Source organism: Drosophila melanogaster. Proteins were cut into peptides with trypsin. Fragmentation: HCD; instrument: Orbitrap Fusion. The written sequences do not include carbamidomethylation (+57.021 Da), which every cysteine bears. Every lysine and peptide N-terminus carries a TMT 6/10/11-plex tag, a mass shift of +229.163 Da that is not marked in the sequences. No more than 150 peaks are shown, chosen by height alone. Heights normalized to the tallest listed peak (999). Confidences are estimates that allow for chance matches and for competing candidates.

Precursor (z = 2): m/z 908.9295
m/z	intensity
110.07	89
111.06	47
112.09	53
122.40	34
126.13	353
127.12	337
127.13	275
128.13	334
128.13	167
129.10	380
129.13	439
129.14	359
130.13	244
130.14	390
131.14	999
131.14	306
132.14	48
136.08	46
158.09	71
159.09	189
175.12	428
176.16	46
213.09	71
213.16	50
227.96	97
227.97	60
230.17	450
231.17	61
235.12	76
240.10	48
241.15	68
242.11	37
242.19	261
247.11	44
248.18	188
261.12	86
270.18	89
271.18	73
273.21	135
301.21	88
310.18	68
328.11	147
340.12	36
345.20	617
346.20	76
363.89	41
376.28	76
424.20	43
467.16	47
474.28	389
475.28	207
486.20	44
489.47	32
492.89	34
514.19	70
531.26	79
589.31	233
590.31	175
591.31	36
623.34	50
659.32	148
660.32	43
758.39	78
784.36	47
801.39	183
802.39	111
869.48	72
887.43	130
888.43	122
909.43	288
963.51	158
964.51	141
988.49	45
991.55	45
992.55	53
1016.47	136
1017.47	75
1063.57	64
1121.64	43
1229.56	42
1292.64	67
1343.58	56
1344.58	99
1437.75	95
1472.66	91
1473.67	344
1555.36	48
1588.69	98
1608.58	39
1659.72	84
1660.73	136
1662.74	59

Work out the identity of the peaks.
y1 (175.12); y3 (474.28); y4 (589.31); y6 (801.39); y12 (1472.66); b1 (345.20); b3 (531.26); b4 (659.32); b5 (758.39); b6 (887.43); b7 (1016.47); b10 (1343.58); y1-NH3 (158.09); y2-NH3 (271.18); y6-NH3 (784.36); int PDD (328.11); int PDDW (514.19); immonium R-NH3 (112.09); immonium W (159.09); tag ion (230.17); reporter ion (126.13); reporter ion (127.12); reporter ion (127.13); reporter ion (128.13); reporter ion (128.13); reporter ion (129.13); reporter ion (129.14); reporter ion (130.13); reporter ion (130.14); reporter ion (131.14); reporter ion (131.14); reporter ion iso1 (132.14); tag ion iso1 (231.17); b1 iso1 (346.20); y3 iso1 (475.28); y4 iso1 (590.31); y4 iso2 (591.31); b4 iso1 (660.32); y6 iso1 (802.39); b6 iso1 (888.43); b7 iso1 (1017.47)

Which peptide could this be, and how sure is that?
1) N(+0.98)GEQVEEPDDWLR [0.99]

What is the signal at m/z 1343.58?
m/z: 1343.58 | Ion: b10 | Description: the first 10 residues (NGEQVEEPDD), charge 1+

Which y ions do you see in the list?
y1, y3, y4, y6 and y12.

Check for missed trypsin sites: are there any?
The peptide contains none.

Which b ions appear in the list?
b1, b3, b4, b5, b6, b7 and b10.